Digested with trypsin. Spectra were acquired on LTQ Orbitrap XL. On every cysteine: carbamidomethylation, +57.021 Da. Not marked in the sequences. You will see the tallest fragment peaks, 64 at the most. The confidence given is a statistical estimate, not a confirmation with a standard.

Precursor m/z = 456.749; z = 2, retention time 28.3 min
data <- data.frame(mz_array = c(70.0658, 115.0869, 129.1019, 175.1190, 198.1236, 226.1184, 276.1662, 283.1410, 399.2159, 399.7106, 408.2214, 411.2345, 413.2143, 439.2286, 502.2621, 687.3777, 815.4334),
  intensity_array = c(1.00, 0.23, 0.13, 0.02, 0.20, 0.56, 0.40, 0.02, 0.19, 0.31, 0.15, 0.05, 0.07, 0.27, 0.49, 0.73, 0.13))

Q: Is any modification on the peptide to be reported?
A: No.

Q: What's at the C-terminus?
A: Arginine, R.

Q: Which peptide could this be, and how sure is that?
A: PQGKPETR
Confidence in the match: confident

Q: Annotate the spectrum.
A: Imm-P (70.07); y6 (687.38); b2 (226.12); y4 (502.26); y2 (276.17); y7-NH3²⁺ (399.71); a2 (198.12); y7-H2O²⁺ (399.22); y7²⁺ (408.22); y7 (815.43); b4 (411.23); y1 (175.12); b3 (283.14)

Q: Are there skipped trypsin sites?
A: Count: 0.